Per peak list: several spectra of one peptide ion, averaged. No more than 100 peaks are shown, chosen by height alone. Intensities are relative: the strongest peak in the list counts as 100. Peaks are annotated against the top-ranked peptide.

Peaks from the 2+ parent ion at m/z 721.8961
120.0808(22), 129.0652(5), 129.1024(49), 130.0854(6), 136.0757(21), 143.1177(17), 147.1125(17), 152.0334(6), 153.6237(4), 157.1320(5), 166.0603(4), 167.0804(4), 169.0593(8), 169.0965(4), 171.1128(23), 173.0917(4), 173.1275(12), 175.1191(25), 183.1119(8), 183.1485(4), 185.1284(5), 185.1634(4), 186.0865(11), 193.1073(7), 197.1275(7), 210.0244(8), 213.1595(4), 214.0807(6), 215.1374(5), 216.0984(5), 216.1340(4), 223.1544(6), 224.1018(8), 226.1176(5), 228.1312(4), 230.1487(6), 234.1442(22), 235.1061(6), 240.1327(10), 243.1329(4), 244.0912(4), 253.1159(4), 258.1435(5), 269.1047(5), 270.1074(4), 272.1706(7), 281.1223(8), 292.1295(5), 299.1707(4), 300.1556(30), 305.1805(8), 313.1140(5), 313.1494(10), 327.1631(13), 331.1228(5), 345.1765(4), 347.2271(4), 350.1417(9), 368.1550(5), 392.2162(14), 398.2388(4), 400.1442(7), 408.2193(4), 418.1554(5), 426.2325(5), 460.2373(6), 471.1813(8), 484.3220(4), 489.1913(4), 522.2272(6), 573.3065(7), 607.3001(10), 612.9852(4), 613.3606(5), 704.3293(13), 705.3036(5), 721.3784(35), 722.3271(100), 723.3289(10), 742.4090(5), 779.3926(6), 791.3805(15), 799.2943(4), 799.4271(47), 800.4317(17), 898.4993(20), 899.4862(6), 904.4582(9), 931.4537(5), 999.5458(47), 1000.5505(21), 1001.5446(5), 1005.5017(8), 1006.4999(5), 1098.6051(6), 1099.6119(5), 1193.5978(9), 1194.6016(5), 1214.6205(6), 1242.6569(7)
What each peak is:
175.1191 y1 +R
484.3220 y4 +PVI
613.3606 y5 +T[Formyl]
742.4090 y6 +E
799.4271 y7 +G
898.4993 y8 +V
999.5458 y9 +T
1098.6051 y10 +V
1242.6569 y12 +GS
258.1435 b3 +LSG
345.1765 b4 +S
183.1119 b2-H2O
240.1327 b3-H2O
327.1631 b4-H2O
426.2325 b5-H2O
173.1275 a2
230.1487 a3
800.4317 y7 isotope
1000.5505 y9 isotope
1001.5446 y9 2nd isotope
1099.6119 y10 isotope
Matches: {"LSGSVTVGET[Formyl]PVIR": "near certain, 99%"}
Modified residues: formylation on T10 | Calculated mass: 1441.7777 Da | Matched intensity: 27% | Cleavages seen: 10 of 13 | Protein match: PTS system glucose-specific EIIA component (crr, P69783) | Species: Escherichia coli

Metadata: This one is from Escherichia coli. Fragmentation was carried out by HCD.